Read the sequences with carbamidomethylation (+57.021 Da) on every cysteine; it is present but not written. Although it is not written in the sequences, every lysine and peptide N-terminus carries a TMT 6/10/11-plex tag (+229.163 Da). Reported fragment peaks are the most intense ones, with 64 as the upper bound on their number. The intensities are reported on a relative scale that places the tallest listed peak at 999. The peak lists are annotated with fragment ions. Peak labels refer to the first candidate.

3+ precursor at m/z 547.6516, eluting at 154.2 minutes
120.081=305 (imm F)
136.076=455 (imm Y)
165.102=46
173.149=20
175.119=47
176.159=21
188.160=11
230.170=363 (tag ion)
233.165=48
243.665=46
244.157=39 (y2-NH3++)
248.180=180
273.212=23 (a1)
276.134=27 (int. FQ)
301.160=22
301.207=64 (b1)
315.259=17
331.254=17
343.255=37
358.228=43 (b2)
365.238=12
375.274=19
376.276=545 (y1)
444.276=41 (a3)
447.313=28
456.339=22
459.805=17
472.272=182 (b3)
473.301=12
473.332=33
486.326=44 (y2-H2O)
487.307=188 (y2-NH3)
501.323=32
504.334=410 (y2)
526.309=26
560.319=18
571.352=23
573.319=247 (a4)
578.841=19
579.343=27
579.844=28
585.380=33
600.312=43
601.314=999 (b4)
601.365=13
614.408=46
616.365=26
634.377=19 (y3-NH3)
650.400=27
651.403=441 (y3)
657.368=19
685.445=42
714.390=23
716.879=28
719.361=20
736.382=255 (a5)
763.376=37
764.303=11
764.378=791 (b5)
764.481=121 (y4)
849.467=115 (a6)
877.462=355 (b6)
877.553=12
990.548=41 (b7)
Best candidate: AGNEYLIFQK
Assignment confidence: 99%
Competing matches: none found
Calculated monoisotopic mass: 1639.9339 Da | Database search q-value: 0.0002 | Residues whose order the peaks leave open: none

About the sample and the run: Organism(s): Homo sapiens. The sample: material: lung tissue; clinical group: never-smoker lung adenocarcinoma without EGFR or ALK alteration; extract: tryptic peptides, high-pH reversed-phase fraction, global proteome; fraction: 10. Digestion: trypsin. Instrument = Q Exactive; fragmentation = HCD.